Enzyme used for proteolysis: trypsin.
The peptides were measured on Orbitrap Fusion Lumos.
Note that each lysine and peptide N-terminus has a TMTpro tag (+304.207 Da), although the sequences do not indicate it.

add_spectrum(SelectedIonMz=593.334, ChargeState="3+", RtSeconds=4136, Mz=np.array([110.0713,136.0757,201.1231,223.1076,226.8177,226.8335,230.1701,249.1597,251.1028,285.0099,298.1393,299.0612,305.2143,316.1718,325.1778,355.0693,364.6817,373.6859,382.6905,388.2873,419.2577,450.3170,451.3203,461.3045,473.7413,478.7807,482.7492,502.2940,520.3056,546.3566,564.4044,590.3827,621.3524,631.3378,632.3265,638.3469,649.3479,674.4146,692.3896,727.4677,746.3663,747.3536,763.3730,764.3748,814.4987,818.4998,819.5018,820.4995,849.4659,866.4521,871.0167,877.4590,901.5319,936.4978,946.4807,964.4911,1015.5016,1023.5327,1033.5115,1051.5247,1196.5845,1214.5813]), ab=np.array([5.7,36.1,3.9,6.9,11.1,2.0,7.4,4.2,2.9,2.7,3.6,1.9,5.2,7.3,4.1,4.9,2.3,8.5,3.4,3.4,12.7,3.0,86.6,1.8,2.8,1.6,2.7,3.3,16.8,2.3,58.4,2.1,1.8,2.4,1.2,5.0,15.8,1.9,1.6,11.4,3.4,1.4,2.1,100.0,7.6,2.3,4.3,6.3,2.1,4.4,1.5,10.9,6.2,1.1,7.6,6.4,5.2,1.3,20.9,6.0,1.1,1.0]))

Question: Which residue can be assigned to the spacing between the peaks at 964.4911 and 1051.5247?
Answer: A residue mass of 87.0320, that of serine (S), matches the observed gap of 87.0336.

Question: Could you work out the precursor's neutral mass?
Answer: Computed: 1776.980 Da. Method: (m/z − 1.00728) × 3.

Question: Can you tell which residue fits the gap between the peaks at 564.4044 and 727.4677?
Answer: Gap 163.0633: tyrosine (Y), residue mass 163.0633.

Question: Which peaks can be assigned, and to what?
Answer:
mz,ion
451.32,y1
564.40,y2
727.47,y3
814.50,y4
901.53,y5
419.26,b1
520.31,b2
649.35,b3
764.37,b4
877.46,b5
964.49,b6
1051.52,b7
1214.58,b8
502.29,b2-H2O
631.34,b3-H2O
632.33,b3-NH3
746.37,b4-H2O
747.35,b4-NH3
946.48,b6-H2O
1033.51,b7-H2O
1196.58,b8-H2O
621.35,a3
849.47,a5
936.50,a6
1023.53,a7
201.12,internal-LS
223.11,internal-SY-CO
251.10,internal-SY
136.08,immonium Y
305.21,whole tag

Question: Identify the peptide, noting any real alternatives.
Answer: NTEDLSSYLK (99%)

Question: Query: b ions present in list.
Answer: b1, b2, b3, b4, b5, b6, b7 and b8.

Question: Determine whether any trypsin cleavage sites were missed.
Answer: None.

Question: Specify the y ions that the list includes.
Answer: y1, y2, y3, y4 and y5.

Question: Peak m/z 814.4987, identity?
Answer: The peak at m/z 814.4987 is y4: the last 4 residues (SYLK), charge 1+.